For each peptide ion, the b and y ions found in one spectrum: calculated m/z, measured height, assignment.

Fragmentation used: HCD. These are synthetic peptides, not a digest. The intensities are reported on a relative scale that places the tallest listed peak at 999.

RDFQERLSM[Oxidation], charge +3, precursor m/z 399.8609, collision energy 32
166.053	399	y1
253.085	118	y2
272.135	845	b2
274.135	20	b4 2+
416.707	999	b6 2+
419.204	333	b3
473.249	100	b7 2+
516.765	112	b8 2+
522.270	92	y4
547.262	152	b4
651.313	146	y5
676.305	175	b5

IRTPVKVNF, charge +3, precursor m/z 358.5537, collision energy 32
166.086	428	y1
186.124	127	b3 2+
234.650	40	b4 2+
270.192	410	b2
280.129	71	y2
371.240	623	b3
397.766	134	b7 2+
454.787	73	b8 2+
507.293	175	y4
567.361	999	b5
695.456	332	b6

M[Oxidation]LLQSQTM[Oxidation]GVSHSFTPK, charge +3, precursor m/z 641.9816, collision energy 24
147.113	21	y1
244.166	94	y2
261.127	443	b2
374.211	407	b3
480.251	40	y9 2+
502.269	59	b4
604.292	139	y11 2+
668.322	134	y12 2+
711.838	599	y13 2+
775.867	839	y14 2+
803.405	87	y7
832.409	999	y15 2+
888.951	98	y16 2+
959.495	50	y9

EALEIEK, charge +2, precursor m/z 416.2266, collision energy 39
147.113	999	y1
201.087	122	b2
276.155	818	y2
314.171	117	b3
389.239	455	y3
518.282	427	y4
631.366	134	y5
702.403	28	y6

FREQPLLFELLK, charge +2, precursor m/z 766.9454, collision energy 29
147.113	663	y1
260.197	494	y2
373.281	337	y3
502.324	89	y4
516.287	457	b8 2+
580.809	552	b9 2+
637.351	241	b10 2+
771.415	120	b6
884.499	419	b7
972.613	90	y8
1031.567	226	b8
1160.610	999	b9
1273.694	956	b10
1386.778	293	b11

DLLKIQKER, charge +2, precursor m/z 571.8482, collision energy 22
175.119	368	y1
229.118	468	b2
304.162	101	y2
342.202	236	b3
401.251	614	y6 2+
432.257	119	y3
457.793	937	y7 2+
470.297	99	b4
514.335	999	y8 2+
560.315	528	y4
583.381	292	b5
673.399	891	y5
711.440	93	b6
801.494	559	y6
839.535	77	b7
914.578	128	y7
968.578	137	b8

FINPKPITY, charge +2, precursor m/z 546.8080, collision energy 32
182.081	858	y1
261.160	744	b2
283.129	710	y2
359.710	86	y6 2+
375.203	267	b3
396.213	23	y3
416.732	17	y7 2+
472.255	15	b4
493.266	999	y4
600.350	27	b5
621.361	614	y5
697.403	41	b6
718.413	872	y6
810.487	165	b7
832.456	720	y7
911.535	100	b8
945.540	40	y8

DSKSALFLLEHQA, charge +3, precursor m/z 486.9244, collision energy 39
203.066	35	b2
218.114	302	y2
299.153	38	y5 2+
331.161	89	b3
355.172	999	y3
418.193	116	b4
484.215	402	y4
489.230	317	b5
597.299	599	y5
602.314	570	b6
621.330	110	b11 2+
710.383	253	y6
749.383	248	b7
862.467	29	b8

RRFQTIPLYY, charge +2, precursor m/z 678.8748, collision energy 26
182.081	349	y1
345.145	404	y2
401.738	137	b6 2+
450.264	134	b7 2+
506.806	600	b8 2+
555.281	569	y4
588.336	999	b4
588.338	999	b9 2+
802.468	336	b6
1012.605	117	b8